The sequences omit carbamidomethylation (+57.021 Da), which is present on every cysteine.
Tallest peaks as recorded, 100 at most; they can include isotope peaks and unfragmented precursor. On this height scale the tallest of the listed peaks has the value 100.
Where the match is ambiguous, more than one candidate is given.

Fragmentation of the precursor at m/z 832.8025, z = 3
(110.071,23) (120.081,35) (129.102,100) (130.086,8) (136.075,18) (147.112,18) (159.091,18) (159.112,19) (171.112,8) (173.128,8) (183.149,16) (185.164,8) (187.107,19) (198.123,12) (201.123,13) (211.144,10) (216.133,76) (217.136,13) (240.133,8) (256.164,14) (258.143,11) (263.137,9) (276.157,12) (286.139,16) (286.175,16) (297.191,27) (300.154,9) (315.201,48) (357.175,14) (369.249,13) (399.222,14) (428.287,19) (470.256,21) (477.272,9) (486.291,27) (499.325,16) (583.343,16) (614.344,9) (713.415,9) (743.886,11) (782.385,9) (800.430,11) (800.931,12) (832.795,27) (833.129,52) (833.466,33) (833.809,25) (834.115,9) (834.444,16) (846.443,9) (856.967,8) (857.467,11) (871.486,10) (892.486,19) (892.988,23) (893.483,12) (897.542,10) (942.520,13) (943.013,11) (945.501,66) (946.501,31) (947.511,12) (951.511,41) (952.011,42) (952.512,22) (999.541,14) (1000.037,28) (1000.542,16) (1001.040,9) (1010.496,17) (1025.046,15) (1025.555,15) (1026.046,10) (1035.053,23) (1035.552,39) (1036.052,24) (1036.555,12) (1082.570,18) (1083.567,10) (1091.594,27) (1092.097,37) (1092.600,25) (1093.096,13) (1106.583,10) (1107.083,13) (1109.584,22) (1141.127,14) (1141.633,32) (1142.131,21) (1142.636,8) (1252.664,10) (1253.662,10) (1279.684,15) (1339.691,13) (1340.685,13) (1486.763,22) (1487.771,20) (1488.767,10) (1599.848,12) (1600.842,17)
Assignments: 147.112 = y1 +K, 276.157 = y2 +E, 486.291 = y4 +PI, 945.501 = y8, 1082.570 = y9 +H, 1252.664 = y11 +GL, 1339.691 = y12 +S, 1486.763 = y13 +F, 743.886 = y13++, 1599.848 = y14 +I, 800.430 = y14++, 856.967 = y15++ +I, 892.486 = y16++ +A, 999.541 = y18++ +DV, 1035.053 = y19++ +A, 1091.594 = y20++ +L, 1141.127 = y21++ +V, 216.133 = b2 +SK, 315.201 = b3 +V, 428.287 = b4 +L, 499.325 = b5 +A, 614.344 = b6 +D, 713.415 = b7 +V, 897.542 = b9 +AI, 129.102 = y1-H2O, 130.086 = y1-NH3, 258.143 = y2-H2O, 198.123 = b2-H2O, 297.191 = b3-H2O, 832.795 = precursor+++, 171.112 = int. VA, 183.149 = int. PI-CO, 211.144 = int. PI, 286.139 = int. ADV, 300.154 = int. LAD, 357.175 = int. ADVA, 399.222 = int. VLAD, 110.071 = imm(H), 120.081 = imm(F), 217.136 = b2 M+1, 800.931 = y14++ M+1, 833.129 = precursor+++ M+1, 833.466 = precursor+++ M+2, 857.467 = y15++ M+1, 892.988 = y16++ M+1, 893.483 = y16++ M+2, 946.501 = y8 M+1, 947.511 = y8 M+2, 1000.037 = y18++ M+1, 1000.542 = y18++ M+2, 1001.040 = y18++ M+3, 1035.552 = y19++ M+1, 1036.052 = y19++ M+2, 1036.555 = y19++ M+3, 1083.567 = y9 M+1, 1092.097 = y20++ M+1, 1092.600 = y20++ M+2, 1093.096 = y20++ M+3, 1141.633 = y21++ M+1, 1142.131 = y21++ M+2, 1142.636 = y21++ M+3, 1253.662 = y11 M+1, 1340.685 = y12 M+1, 1487.771 = y13 M+1, 1488.767 = y13 M+2, 1600.842 = y14 M+1
Peptide: SKVLADVAIIFSGLHPTNFPIEK - 99%
Molecular formula: C117H186N28O32; Precursor error: +2.8 ppm; Intensity explained: 72%; Source protein: RNA polymerase II subunit A C-terminal domain phosphatase (CTDP1, Q9Y5B0); Position in protein: 631-653; Protein's organism: Homo sapiens; Order taken from the database: S1-K2, G13-L14, P16-F19, P20-I21

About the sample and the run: Material from Homo sapiens was analysed. Experimental condition: extract: whole proteome; method: triplex SILAC (light/medium/heavy), basic reversed-phase fractionation, Q Exactive; silac mix: light lenalidomide 1 uM, medium lenalidomide 10 uM, heavy DMSO; fraction: 12. The digesting enzyme was trypsin. Fragmentation was done with HCD.